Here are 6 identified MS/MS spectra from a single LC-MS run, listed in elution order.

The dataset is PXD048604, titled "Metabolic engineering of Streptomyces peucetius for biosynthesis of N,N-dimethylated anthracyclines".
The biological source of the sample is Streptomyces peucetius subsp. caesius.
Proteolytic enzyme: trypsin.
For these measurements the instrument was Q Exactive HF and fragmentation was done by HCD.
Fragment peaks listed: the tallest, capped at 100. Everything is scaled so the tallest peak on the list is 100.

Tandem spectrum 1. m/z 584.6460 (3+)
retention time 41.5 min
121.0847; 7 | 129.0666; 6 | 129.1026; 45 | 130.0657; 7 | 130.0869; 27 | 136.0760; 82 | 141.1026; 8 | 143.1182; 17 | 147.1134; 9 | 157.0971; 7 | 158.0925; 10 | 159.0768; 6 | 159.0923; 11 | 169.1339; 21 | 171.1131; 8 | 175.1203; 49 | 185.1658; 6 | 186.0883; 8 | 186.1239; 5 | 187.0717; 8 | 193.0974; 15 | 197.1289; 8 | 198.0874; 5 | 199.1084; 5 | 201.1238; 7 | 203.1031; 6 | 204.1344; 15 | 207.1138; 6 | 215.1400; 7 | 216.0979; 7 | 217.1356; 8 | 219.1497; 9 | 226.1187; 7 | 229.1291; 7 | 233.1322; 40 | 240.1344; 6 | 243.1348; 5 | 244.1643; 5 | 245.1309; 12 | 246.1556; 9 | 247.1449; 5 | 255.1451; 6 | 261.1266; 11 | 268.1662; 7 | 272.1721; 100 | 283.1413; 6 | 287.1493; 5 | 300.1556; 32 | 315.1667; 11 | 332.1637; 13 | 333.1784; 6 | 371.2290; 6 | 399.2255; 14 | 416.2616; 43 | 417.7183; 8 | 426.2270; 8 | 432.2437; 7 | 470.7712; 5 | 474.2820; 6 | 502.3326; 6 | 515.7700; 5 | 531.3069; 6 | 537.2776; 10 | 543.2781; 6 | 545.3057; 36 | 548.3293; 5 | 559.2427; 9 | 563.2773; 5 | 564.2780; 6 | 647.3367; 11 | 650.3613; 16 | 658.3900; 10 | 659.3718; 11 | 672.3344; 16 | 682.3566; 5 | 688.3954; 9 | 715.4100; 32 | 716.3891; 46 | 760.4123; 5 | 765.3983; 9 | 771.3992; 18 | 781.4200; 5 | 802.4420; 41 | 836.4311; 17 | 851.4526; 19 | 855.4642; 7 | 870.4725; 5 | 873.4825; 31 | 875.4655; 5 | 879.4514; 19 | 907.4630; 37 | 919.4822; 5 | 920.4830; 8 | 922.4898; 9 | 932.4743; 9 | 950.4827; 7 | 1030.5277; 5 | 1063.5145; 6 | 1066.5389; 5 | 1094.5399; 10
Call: FRAVGQGYASGLEGIAR
ID confidence: 99%
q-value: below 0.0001
Residues the ladder does not order: F1-V4, G14-I15
Explained peaks: 175.1203 y1; 246.1556 y2; 416.2616 y4; 545.3057 y5; 658.3900 y6; 715.4100 y7; 802.4420 y8; 873.4825 y9; 474.2820 b4; 531.3069 b5; 659.3718 b6; 716.3891 b7; 879.4514 b8; 950.4827 b9; 1094.5399 b11; 158.0925 y1-NH3; 229.1291 y2-NH3; 855.4642 y9-H2O; 287.1493 b2-NH3; 932.4743 b9-H2O; 688.3954 a7; 851.4526 a8; 922.4898 a9; 1066.5389 a11; 198.0874 internal ASG-H2O; 216.0979 internal ASG; 300.1556 internal GLE; 136.0760 imm Y
Likely co-fragmented peptide: TTGDKWMGDLSQVEGK, charge 3, m/z 584.61; its peaks: 147.1134 y1; 203.1031 b2; 204.1344 y2; 333.1784 y3; 432.2437 y4; 647.3367 y6; 1063.5145 y10

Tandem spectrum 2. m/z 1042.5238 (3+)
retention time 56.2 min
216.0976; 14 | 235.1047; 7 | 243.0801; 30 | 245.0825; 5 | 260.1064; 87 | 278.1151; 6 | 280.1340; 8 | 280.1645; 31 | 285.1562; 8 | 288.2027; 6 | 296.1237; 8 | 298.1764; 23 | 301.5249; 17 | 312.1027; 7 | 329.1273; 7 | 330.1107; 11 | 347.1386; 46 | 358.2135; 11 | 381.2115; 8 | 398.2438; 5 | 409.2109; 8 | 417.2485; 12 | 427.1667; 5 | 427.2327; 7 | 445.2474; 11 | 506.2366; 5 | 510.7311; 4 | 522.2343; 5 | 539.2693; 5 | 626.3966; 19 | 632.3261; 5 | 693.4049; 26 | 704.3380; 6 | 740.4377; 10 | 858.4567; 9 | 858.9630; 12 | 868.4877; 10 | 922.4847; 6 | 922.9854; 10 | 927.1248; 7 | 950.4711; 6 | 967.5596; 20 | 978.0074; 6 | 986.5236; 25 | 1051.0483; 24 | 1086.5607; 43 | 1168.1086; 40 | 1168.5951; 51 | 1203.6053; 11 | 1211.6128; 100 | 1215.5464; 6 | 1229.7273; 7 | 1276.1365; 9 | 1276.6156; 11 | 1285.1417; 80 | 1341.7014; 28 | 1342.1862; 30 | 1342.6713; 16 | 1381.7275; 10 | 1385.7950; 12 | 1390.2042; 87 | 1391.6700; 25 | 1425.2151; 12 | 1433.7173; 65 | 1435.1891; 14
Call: MQSPLFSYAEQQSQDRYVVQNPQLLR
ID confidence: 99%
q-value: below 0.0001
Residues the ladder does not order: M1-Q2, S13-D15, R16-V18, P22-L24, L25-R26
Explained peaks: 288.2027 y2; 626.3966 y5; 740.4377 y6; 868.4877 y7; 967.5596 y8; 1385.7950 y11; 693.4049 y11^2; 858.4567 y14^2; 922.4847 y15^2; 986.5236 y16^2; 1051.0483 y17^2; 1086.5607 y18^2; 1168.1086 y19^2; 1211.6128 y20^2; 1285.1417 y21^2; 1341.7014 y22^2; 1390.2042 y23^2; 1433.7173 y24^2; 260.1064 b2; 347.1386 b3; 704.3380 b6; 978.0074 y16-NH3^2; 1276.1365 y21-H2O^2; 1276.6156 y21-NH3^2; 1425.2151 y24-NH3^2; 243.0801 b2-NH3; 329.1273 b3-H2O; 330.1107 b3-NH3; 427.1667 b4-NH3; 539.2693 b5-H2O; 216.0976 internal QS; 280.1645 internal SPL-H2O; 298.1764 internal SPL; 358.2135 internal PLF; 445.2474 internal SPLF; 858.9630 y14^2 iso1; 922.9854 y15^2 iso1

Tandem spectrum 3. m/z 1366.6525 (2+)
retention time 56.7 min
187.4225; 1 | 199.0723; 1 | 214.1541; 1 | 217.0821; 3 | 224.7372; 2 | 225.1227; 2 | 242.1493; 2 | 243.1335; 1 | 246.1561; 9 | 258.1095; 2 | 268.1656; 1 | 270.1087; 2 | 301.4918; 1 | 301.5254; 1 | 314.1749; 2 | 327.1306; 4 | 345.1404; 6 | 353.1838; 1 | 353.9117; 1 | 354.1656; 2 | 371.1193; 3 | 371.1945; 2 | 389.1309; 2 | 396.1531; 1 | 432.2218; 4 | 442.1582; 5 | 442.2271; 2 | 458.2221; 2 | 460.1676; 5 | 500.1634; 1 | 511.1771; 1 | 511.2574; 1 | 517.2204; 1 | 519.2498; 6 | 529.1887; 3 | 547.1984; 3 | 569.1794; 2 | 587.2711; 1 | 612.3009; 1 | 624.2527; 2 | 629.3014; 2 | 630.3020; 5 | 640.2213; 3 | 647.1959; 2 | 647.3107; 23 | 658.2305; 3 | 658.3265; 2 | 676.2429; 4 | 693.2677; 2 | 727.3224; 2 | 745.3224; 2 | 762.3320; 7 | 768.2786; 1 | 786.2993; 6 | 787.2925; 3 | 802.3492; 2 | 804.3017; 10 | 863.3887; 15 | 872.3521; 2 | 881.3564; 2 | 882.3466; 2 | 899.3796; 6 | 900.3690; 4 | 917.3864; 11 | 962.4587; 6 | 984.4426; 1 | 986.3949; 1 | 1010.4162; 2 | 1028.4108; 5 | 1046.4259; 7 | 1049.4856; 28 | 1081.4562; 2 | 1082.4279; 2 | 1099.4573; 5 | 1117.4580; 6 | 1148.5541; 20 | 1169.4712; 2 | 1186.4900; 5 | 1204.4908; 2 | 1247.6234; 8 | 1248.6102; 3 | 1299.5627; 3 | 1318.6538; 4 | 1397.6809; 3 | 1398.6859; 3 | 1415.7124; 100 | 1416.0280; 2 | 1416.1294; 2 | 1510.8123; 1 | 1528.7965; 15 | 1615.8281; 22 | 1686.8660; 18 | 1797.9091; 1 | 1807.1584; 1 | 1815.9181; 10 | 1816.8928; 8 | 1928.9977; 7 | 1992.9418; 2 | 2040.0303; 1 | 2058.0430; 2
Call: DGDTASEQLEASLPAVVSVTDQSGEAR
ID confidence: 99%
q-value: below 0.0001
Residues the ladder does not order: D1-T4, G24-E25, A26-R27
Explained peaks: 246.1561 y2; 432.2218 y4; 519.2498 y5; 647.3107 y6; 762.3320 y7; 863.3887 y8; 962.4587 y9; 1049.4856 y10; 1148.5541 y11; 1247.6234 y12; 1318.6538 y13; 1415.7124 y14; 1528.7965 y15; 1615.8281 y16; 1686.8660 y17; 1815.9181 y18; 1928.9977 y19; 389.1309 b4; 460.1676 b5; 547.1984 b6; 676.2429 b7; 804.3017 b8; 917.3864 b9; 1046.4259 b10; 1117.4580 b11; 1204.4908 b12; 629.3014 y6-H2O; 1398.6859 y14-NH3; 1797.9091 y18-H2O; 2040.0303 y20-NH3; 371.1193 b4-H2O; 442.1582 b5-H2O; 529.1887 b6-H2O; 658.2305 b7-H2O; 899.3796 b9-H2O; 1028.4108 b10-H2O; 1099.4573 b11-H2O; 1186.4900 b12-H2O; 1299.5627 b13-H2O; 199.0723 internal DT-H2O; 214.1541 internal QL-CO; 217.0821 internal DT; 225.1227 internal LE-H2O; 242.1493 internal QL; 243.1335 internal LE; 258.1095 internal EQ; 268.1656 internal PAV; 327.1306 internal SEQ-H2O; 345.1404 internal SEQ; 353.1838 internal EQL-H2O; 371.1945 internal EQL; 442.2271 internal QLEA; 458.2221 internal SEQL

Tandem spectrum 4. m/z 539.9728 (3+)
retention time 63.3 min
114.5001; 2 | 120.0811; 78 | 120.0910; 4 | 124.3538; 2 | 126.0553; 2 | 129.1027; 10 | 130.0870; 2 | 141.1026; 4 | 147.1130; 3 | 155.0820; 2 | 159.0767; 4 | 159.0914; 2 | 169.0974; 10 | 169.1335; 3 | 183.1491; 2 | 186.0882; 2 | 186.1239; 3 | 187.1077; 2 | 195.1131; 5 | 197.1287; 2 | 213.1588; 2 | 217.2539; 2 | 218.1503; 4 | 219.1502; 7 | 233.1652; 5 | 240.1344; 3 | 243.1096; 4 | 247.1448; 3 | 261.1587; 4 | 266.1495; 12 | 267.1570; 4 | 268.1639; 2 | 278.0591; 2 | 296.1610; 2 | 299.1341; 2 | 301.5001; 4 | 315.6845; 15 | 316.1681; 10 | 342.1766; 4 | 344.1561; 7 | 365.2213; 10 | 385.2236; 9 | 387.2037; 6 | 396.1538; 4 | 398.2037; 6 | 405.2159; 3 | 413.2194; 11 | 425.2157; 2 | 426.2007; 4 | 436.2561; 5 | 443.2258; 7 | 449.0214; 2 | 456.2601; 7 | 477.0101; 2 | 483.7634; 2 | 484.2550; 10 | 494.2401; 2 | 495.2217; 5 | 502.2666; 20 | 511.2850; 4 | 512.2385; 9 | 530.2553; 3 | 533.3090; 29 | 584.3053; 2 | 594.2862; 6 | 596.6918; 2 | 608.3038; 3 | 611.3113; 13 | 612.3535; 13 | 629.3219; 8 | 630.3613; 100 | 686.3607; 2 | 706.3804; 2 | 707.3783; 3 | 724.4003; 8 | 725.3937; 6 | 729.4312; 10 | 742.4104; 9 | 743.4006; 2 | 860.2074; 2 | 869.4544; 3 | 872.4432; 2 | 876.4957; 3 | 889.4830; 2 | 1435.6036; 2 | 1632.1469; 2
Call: TGANVSVLFVPPAFAK
ID confidence: 99%
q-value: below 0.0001
Residues the ladder does not order: T1-G2, A3-N4
Explained peaks: 147.1130 y1; 218.1503 y2; 365.2213 y3; 436.2561 y4; 533.3090 y5; 267.1570 y5^2; 630.3613 y6; 315.6845 y6^2; 729.4312 y7; 876.4957 y8; 159.0767 b2; 344.1561 b4; 443.2258 b5; 530.2553 b6; 629.3219 b7; 742.4104 b8; 889.4830 b9; 129.1027 y1-H2O; 130.0870 y1-NH3; 425.2157 b5-H2O; 426.2007 b5-NH3; 611.3113 b7-H2O; 724.4003 b8-H2O; 502.2666 a6; 141.1026 internal PA-CO; 169.0974 internal PA; 169.1335 internal VP-CO; 186.0882 internal AN; 187.1077 internal VS; 195.1131 internal PP; 197.1287 internal VP; 213.1588 internal VL; 219.1502 internal FV-CO; 233.1652 internal LF-CO; 243.1096 internal GAN; 247.1448 internal FV; 261.1587 internal LF; 266.1495 internal PPA; 316.1681 internal PAF; 342.1766 internal GANV; 387.2037 internal PAFA; 413.2194 internal PPAF; 484.2550 internal PPAFA; 120.0811 imm F

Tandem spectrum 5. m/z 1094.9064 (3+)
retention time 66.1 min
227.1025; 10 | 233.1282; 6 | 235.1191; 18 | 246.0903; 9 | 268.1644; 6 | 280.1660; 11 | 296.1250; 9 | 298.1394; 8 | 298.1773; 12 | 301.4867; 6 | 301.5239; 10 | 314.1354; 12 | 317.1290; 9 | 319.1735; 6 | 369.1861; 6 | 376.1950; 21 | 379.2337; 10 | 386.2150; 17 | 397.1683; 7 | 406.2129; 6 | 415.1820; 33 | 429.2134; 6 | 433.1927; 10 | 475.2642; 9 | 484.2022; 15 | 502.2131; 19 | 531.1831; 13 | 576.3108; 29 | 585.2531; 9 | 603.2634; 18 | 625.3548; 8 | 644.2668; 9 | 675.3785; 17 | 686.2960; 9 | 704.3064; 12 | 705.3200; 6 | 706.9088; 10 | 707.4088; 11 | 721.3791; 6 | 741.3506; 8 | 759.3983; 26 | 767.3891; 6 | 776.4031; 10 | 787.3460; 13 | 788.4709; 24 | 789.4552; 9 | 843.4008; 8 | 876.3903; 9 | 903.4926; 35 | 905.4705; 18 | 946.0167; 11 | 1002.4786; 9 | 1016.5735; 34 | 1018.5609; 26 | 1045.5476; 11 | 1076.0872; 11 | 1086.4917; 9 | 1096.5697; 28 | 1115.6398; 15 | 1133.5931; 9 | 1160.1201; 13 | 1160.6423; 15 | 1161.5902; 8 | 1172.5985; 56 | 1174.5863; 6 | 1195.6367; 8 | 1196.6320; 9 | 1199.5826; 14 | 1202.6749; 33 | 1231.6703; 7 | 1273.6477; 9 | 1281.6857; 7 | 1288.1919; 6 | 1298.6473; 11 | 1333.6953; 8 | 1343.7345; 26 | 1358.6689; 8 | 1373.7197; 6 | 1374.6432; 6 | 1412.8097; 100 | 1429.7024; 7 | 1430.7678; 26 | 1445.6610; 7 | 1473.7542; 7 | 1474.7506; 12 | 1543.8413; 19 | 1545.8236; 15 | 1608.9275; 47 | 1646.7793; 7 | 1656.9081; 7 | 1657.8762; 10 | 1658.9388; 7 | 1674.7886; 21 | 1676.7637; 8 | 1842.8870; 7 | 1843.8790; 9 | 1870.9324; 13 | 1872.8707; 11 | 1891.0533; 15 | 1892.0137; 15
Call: MNADTVDEIRGTAAGTAPVPLSVLDLVTVGSGR
ID confidence: 99%
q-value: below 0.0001
Residues the ladder does not order: M1-N2, D4-A13, G15-A17, P18-V19, P20-L21, S31-R33
Explained peaks: 319.1735 y3; 376.1950 y4; 475.2642 y5; 576.3108 y6; 675.3785 y7; 788.4709 y8; 903.4926 y9; 1016.5735 y10; 1115.6398 y11; 1202.6749 y12; 1412.8097 y14; 706.9088 y14^2; 1608.9275 y16; 246.0903 b2; 317.1290 b3; 1374.6432 b13; 1445.6610 b14; 1674.7886 b17; 1891.0533 y20-H2O; 1473.7542 b30-H2O^2; 1646.7793 a17; 268.1644 internal APV; 280.1660 internal PLS-H2O; 298.1773 internal PLS; 386.2150 internal RGTA; 625.3548 internal PLSVLD; 707.4088 y14^2 iso1

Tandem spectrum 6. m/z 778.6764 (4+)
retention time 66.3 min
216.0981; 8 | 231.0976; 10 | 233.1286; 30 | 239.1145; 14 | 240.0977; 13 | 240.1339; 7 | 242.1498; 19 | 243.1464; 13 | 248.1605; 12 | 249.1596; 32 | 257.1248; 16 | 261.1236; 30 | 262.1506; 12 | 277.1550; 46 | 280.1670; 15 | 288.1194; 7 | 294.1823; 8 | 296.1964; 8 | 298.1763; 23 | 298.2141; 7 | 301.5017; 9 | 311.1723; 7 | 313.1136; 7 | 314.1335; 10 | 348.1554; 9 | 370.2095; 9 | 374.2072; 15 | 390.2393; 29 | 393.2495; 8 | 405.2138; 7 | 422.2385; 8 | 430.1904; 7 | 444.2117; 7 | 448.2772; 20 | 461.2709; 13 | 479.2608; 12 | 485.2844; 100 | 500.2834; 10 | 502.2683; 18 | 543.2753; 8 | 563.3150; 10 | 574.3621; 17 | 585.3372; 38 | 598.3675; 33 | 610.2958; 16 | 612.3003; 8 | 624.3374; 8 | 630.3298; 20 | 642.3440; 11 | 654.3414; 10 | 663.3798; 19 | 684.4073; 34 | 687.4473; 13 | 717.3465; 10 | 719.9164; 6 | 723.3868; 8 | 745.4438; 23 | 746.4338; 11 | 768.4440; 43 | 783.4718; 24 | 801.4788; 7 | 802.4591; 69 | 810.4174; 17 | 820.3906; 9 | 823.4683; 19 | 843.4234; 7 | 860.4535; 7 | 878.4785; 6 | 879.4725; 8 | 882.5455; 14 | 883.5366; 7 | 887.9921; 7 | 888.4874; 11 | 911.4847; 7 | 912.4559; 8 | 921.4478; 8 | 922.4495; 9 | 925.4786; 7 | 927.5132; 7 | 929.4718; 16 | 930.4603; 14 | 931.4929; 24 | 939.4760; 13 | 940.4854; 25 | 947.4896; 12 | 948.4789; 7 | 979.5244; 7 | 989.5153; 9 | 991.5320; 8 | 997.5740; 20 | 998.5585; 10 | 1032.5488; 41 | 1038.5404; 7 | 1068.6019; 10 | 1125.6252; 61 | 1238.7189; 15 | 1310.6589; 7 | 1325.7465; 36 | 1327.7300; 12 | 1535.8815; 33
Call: LVVDNTFASPYLQQPISLGADVVVHSLTK
ID confidence: 99%
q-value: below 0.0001
Residues the ladder does not order: L1-T6, F7-A8, P10-Q14, S26-L27, T28-K29
Explained peaks: 248.1605 y2; 448.2772 y4; 585.3372 y5; 684.4073 y6; 783.4718 y7; 882.5455 y8; 997.5740 y9; 1068.6019 y10; 1125.6252 y11; 563.3150 y11^2; 1238.7189 y12; 1325.7465 y13; 663.3798 y13^2; 719.9164 y14^2; 1535.8815 y15; 768.4440 y15^2; 642.3440 b6; 860.4535 b8; 947.4896 b9; 823.4683 y16-H2O^2; 887.9921 y17-NH3^2; 624.3374 b6-H2O; 843.4234 b8-NH3; 929.4718 b9-H2O; 930.4603 b9-NH3; 242.1498 internal LGA; 280.1670 internal PIS-H2O; 298.1763 internal PIS; 298.2141 internal VVV; 348.1554 internal SPY; 370.2095 internal LQQ; 374.2072 internal PYL; 405.2138 internal YLQ; 430.1904 internal VDNT; 502.2683 internal PYLQ; 630.3298 internal PYLQQ; 888.4874 y17-NH3^2 iso1